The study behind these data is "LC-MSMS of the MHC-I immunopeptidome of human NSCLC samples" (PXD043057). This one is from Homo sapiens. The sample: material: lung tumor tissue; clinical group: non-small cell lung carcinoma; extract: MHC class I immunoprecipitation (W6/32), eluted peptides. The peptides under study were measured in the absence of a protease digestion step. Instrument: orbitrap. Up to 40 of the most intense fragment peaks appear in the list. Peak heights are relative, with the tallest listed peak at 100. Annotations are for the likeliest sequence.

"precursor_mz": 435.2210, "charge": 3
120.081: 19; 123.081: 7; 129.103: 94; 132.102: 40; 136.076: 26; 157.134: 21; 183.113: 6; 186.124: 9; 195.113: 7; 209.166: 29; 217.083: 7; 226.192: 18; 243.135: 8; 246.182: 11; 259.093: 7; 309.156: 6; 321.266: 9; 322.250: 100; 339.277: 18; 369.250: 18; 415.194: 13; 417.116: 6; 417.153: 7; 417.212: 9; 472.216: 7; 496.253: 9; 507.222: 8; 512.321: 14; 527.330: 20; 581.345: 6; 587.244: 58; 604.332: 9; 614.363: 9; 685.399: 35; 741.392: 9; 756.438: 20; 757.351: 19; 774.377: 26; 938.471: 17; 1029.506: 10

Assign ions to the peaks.
y1 at 132.102; y6 at 604.332; b3 at 415.194; b4 at 472.216; b5 at 587.244; b7 at 757.351; y2-H2O at 243.135; b9-H2O at 938.471

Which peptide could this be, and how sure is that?
1) REEGDLGKASEL [99%]

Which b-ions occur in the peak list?
b3, b4, b5 and b7.

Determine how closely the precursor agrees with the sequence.
The m/z calculates to 435.2211, so the error is -0.3 ppm.